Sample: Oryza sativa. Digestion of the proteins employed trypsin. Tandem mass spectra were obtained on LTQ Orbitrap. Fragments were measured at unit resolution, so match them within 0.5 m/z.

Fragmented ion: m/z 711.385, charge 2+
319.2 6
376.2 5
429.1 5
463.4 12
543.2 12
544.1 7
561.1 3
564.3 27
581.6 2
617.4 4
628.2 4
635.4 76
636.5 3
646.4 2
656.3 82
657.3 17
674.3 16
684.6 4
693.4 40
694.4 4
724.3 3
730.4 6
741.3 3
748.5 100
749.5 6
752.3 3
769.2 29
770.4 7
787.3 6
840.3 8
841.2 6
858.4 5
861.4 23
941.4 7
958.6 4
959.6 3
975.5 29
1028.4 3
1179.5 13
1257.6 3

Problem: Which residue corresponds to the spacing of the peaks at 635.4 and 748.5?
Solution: The gap equals 113.1 and corresponds to leucine or isoleucine (L/I), which has a residue mass of 113.1.

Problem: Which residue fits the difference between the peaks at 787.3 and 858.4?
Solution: A residue mass of 71.0, that of alanine (A), matches the observed gap of 71.1.

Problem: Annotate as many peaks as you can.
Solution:
mz,ion
748.5,y8
656.3,b6-H2O
635.4,y7
975.5,y10
769.2,b7-H2O
564.3,y6
861.4,y9
674.3,b6
1179.5,y12
463.4,y5
543.2,b5-H2O
840.3,b8-H2O
941.4,b9-H2O
730.4,y8-H2O
749.5,y8 13C
787.3,b7
319.2,y3
376.2,y4
858.4,b8
429.1,b4-H2O
617.4,y7-H2O
636.5,y7 13C
561.1,b5
1257.6,b13-H2O
1028.4,b10-H2O
646.4,a6

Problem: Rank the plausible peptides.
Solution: ELGFNIIATSGTAK (prob. 0.99)